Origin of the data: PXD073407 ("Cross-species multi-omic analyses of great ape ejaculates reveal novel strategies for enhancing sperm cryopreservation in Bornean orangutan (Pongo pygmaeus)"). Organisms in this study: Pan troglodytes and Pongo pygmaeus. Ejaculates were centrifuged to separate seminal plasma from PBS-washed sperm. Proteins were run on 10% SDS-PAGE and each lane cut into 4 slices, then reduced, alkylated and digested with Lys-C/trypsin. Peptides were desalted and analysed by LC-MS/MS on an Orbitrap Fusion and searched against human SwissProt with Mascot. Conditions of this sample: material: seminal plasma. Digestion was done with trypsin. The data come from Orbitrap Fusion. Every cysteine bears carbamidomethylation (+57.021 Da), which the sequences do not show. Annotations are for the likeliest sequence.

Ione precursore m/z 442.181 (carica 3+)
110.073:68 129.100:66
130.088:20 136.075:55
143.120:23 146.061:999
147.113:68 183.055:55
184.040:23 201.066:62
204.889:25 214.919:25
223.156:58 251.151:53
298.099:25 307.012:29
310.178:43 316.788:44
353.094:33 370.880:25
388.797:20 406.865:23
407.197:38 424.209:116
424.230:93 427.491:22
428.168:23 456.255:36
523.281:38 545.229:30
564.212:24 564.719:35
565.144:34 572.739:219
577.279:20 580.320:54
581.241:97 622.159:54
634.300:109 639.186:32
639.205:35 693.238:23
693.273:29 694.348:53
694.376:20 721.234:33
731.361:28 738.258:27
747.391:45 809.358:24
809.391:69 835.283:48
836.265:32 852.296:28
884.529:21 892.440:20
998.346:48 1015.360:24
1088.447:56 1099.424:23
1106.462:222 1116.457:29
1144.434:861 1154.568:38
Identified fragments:
110.073  imm H
129.100  y1-H2O
130.088  y1-NH3
136.075  imm Y
147.113  y1
310.178  y2
407.197  y3-NH3
523.281  y4
545.229  y9-NH3++
580.320  y5
694.348  y6
809.391  y7
998.346  b8-NH3
1015.360  b8
1088.447  y9-H2O
1106.462  y9
Suggested sequence: W[Dioxidation]CHDNGVNYK - 90%
Mods: dioxidation on W1
Formula: C56H77N17O19S
Calculated mass: 1323.5302 Da
Share of listed intensity explained: 20%
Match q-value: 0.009
Observed mass: 1323.521 Da